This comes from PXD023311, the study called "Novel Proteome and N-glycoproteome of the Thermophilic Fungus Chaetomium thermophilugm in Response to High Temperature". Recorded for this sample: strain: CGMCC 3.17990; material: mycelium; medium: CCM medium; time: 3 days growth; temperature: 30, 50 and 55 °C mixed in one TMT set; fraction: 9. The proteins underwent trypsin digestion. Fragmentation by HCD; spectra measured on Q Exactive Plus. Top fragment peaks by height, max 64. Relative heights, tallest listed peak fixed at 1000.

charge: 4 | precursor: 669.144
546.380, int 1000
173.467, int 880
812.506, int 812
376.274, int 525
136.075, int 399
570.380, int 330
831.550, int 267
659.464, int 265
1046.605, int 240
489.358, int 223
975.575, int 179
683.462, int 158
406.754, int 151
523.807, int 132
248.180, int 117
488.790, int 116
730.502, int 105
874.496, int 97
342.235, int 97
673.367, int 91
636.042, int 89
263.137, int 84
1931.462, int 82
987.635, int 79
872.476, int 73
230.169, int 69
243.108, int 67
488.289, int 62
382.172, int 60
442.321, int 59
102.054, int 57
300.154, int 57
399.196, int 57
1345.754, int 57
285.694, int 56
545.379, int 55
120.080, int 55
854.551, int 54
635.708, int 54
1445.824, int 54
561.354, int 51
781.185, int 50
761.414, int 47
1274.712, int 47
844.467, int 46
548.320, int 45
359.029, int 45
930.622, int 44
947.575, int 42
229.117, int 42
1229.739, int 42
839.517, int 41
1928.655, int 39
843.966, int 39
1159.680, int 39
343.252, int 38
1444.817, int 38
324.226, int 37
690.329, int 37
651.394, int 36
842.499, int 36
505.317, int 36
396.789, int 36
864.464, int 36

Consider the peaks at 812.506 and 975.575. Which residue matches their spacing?
The separation is 163.069, consistent with tyrosine (Y) at residue mass 163.063.

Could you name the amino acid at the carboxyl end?
K, lysine.

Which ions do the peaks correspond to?
546.380 is y3, 812.506 is b5, 376.274 is y1, 136.075 is imm Y, 570.380 is b3, 831.550 is y6, 659.464 is y4, 1046.605 is b7, 489.358 is y2, 975.575 is b6, 683.462 is b4, 730.502 is y5, 987.635 is y8, 230.169 is tag ion, 243.108 is int(NQ), 442.321 is b2, 102.054 is imm E, 300.154 is int(ALN[Deamidated]), 399.196 is int(VNQG), 1345.754 is b10, 1445.824 is b11 13C, 1274.712 is b9, 930.622 is y7, 947.575 is a6, 229.117 is int(LN[Deamidated]), 1229.739 is y10, 1159.680 is b8, 343.252 is b1, 1444.817 is b11

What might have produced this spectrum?
1. [TMT6plex]-LVQIEYALN[Deamidated]AVNQGVTALGIK[TMT6plex] | 0.98

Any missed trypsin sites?
No missed sites.

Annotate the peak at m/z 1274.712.
The identity of the m/z 1274.712 peak is b9: the first 9 residues (LVQIEYALN), charge 1+.

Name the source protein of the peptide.
Proteasome subunit alpha type (CTHT_0013890, G0S1K1, Chaetomium thermophilum), residues 18 to 38.